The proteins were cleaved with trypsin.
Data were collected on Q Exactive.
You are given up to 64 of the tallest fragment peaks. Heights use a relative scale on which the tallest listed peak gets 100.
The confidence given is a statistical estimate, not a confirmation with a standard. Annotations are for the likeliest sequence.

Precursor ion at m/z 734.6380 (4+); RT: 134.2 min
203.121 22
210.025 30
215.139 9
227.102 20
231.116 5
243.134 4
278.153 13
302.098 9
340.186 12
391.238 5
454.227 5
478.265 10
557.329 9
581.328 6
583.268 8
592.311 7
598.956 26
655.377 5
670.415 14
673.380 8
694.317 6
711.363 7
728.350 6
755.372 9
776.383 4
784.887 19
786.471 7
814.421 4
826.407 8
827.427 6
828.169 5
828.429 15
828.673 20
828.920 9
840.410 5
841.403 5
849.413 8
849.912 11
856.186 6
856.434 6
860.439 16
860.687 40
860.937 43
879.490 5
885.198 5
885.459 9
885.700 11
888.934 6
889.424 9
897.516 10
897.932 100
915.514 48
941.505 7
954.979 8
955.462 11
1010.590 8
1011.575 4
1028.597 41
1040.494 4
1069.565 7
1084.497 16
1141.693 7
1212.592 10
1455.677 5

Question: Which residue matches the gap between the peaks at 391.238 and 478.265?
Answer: Peak-to-peak difference 87.027; matches serine (S), residue mass 87.032.

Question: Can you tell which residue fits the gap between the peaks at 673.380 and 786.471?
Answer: The peaks are 113.091 apart, matching leucine or isoleucine (L/I) with residue mass 113.084.

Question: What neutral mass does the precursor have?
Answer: (m/z − 1.00728) × 4 = 2934.523 Da.

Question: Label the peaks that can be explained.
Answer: int(LE-CO) = 215.139 | int(PE) = 227.102 | int(LE) = 243.134 | y2+ = 278.153 | int(IPE) = 340.186 | y3+ = 391.238 | int(PELN) = 454.227 | y4+ = 478.265 | int(PELNE) = 583.268 | y5+ = 592.311 | y15+++ = 598.956 | b7-H2O+ = 655.377 | b7+ = 673.380 | int(PELNEK) = 711.363 | y12++ = 728.350 | y6+ = 755.372 | y13++ = 784.887 | b8+ = 786.471 | y7+ = 826.407 | y14-H2O++ = 840.410 | y14++ = 849.413 | y14++ isotope = 849.912 | y15-H2O++ = 888.934 | y15-NH3++ = 889.424 | b9-H2O+ = 897.516 | y15++ = 897.932 | b9+ = 915.514 | y8+ = 955.462 | b10-H2O+ = 1010.590 | b10-NH3+ = 1011.575 | b10+ = 1028.597 | y9+ = 1084.497 | b11+ = 1141.693 | y10+ = 1212.592 | y12+ = 1455.677

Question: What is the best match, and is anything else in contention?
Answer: ASTVKSVLELIPELNEKEEAYNSLMK
Probability: 0.99
Close rivals: n/a